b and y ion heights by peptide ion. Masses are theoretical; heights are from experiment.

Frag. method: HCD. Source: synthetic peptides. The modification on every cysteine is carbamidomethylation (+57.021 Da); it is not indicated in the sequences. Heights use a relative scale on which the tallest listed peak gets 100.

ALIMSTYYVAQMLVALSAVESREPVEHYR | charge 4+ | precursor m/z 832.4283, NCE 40
{175.119, 96%} y1;
{185.128, 100%} b2;
{298.213, 66%} b3;
{338.182, 18%} y2;
{475.241, 42%} y3;
{586.794, 42%} y9²⁺;
{604.284, 18%} y4;
{651.315, 11%} y10²⁺;
{736.368, 22%} y12²⁺;
{779.884, 65%} y13²⁺;
{780.396, 58%} b7;
{800.405, 44%} y6;
{836.426, 60%} y14²⁺;
{871.945, 96%} y15²⁺;
{921.479, 95%} y16²⁺;
{929.448, 23%} y7;
{978.021, 51%} y17²⁺;
{1043.541, 43%} y18²⁺;
{1107.570, 32%} y19²⁺;
{1143.089, 41%} y20²⁺;
{1192.623, 28%} y21²⁺

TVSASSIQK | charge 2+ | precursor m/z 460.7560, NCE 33
{147.113, 5%} y1;
{201.123, 31%} b2;
{275.171, 15%} y2;
{288.155, 3%} b3;
{388.255, 5%} y3;
{446.225, 4%} b5;
{475.287, 5%} y4;
{562.320, 15%} y5;
{633.357, 9%} y6;
{720.389, 100%} y7;
{819.457, 2%} y8

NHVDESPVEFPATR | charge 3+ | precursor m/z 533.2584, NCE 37
{175.119, 17%} y1;
{222.632, 30%} y4²⁺;
{252.109, 44%} b2;
{276.167, 6%} y2;
{296.166, 3%} y5²⁺;
{298.127, 1%} b5²⁺;
{341.643, 2%} b6²⁺;
{347.204, 16%} y3;
{351.178, 30%} b3;
{390.170, 5%} b7²⁺;
{439.704, 1%} b8²⁺;
{444.257, 100%} y4;
{458.748, 1%} y8²⁺;
{466.204, 15%} b4;
{502.264, 1%} y9²⁺;
{591.325, 48%} y5;
{595.247, 17%} b5;
{682.279, 53%} b6;
{720.367, 53%} y6;
{779.332, 2%} b7;
{819.436, 10%} y7;
{878.400, 6%} b8;
{916.489, 3%} y8;
{1003.521, 1%} y9;
{1007.443, 4%} b9